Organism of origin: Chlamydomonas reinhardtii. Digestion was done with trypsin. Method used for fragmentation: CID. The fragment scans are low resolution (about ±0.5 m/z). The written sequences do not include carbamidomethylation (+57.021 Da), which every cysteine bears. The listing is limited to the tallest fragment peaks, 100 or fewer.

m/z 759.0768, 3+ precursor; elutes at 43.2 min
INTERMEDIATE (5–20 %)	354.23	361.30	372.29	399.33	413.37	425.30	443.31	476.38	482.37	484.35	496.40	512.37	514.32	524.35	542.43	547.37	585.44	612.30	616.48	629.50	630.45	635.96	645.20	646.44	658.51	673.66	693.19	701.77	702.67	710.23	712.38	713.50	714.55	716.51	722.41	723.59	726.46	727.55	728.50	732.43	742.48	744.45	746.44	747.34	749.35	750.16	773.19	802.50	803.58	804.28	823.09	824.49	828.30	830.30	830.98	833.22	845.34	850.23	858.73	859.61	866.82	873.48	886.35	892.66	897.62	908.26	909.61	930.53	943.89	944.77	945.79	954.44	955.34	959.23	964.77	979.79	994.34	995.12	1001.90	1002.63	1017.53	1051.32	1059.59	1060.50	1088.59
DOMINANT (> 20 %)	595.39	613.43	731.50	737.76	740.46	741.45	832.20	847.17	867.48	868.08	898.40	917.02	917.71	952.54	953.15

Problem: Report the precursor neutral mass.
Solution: Take the m/z, subtract 1.00728, multiply what remains by 3, and you get 2274.209 Da.

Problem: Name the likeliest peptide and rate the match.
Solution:
#1 ASGGVAVAPGGHLLASGAADGTVALR | 0.99

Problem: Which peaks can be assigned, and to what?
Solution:
- 616.48: y6+
- 731.50: y7+
- 802.50: y8+
- 873.48: y9+
- 930.53: y10+
- 1017.53: y11+
- 1088.59: y12+
- 726.46: y15++
- 832.20: y18++
- 867.48: y19++
- 917.02: y20++
- 952.54: y21++
- 372.29: b5+
- 443.31: b6+
- 613.43: b8+
- 824.49: b11+
- 673.66: b16++
- 737.76: b18++
- 773.19: b19++
- 909.61: b22++
- 959.23: b23++
- 1051.32: b25++
- 354.23: b5-H2O+
- 425.30: b6-H2O+
- 524.35: b7-H2O+
- 595.39: b8-H2O+
- 542.43: b7+ or y5-NH3+
- 732.43: y7+ M+1

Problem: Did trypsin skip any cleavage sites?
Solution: Zero.

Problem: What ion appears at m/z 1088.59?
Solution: The peak at m/z 1088.59 comes from y12+, that is, the last 12 residues (ASGAADGTVALR), charge 1+.

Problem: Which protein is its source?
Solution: Cilia- and flagella-associated protein 43 (CFAP43, A8JAF2), residues 701 to 726 (other genes whose proteins hold it: 1).

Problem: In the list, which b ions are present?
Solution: b5, b6, b8, b11, b16, b18, b19, b22, b23 and b25.